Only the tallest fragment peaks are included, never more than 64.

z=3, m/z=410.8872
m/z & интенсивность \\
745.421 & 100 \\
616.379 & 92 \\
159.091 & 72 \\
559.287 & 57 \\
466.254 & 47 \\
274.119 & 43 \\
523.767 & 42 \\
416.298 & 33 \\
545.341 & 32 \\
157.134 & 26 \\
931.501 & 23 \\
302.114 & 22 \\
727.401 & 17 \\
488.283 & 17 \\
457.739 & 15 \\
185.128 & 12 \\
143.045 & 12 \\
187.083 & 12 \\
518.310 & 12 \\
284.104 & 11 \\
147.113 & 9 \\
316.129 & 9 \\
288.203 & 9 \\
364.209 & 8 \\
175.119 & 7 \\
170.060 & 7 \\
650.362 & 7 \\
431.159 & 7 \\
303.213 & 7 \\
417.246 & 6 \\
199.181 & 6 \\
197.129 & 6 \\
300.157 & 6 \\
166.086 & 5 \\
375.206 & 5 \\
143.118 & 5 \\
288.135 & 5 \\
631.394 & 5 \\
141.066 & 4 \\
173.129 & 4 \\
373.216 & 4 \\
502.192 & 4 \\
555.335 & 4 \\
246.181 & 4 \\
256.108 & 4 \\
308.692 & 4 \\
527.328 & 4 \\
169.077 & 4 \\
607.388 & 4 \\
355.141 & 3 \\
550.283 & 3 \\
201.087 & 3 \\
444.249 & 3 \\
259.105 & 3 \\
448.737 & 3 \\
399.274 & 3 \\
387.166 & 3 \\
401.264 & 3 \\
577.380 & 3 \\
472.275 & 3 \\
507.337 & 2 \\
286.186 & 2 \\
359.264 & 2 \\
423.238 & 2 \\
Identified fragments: y1 +K 147.11, y2 +R 303.21, y3 +L 416.30, y4 +E 545.34, y5 +A 616.38, y5++ 308.69, y6 +E 745.42, y6++ 373.22, y7 +W 931.50, y7++ 466.25, y8++ +D 523.77, y9++ +A 559.29, b2 +LA 185.13, b3 +D 300.16, y2-NH3 286.19, y3-NH3 399.27, y4-H2O 527.33, y6-H2O++ 364.21, y7-NH3++ 457.74, y9-H2O++ 550.28, a2 157.13, internal EA 201.09, internal DW-CO 274.12, internal WE-CO 288.14, internal DW 302.11, internal WE 316.13, internal WEA 387.17, internal DWE 431.16, internal ADWE 502.19, immonium W 159.09
First choice: LADWEAELRK (confident, 99%)
PTMs: none; Bonds covered: 9 of 9; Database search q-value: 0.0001; Order not fixed by the main ion series: none

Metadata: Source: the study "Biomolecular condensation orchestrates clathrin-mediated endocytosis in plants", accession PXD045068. Organism(s): Arabidopsis thaliana. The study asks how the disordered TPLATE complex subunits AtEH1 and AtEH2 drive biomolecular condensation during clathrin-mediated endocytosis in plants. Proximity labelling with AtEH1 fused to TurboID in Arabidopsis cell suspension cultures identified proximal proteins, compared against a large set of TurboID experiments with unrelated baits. PSB-D Arabidopsis cell suspension cultures expressing AtEH1-linker-TurboID; biotinylated proteins streptavidin-enriched and digested; LC-MS/MS on Q Exactive; Mascot search; enrichment scored against unrelated-bait TurboID datasets. The sample: strain: PSB-D; material: cell suspension culture. Peptides were generated by digestion with trypsin. MS/MS acquired on Q Exactive.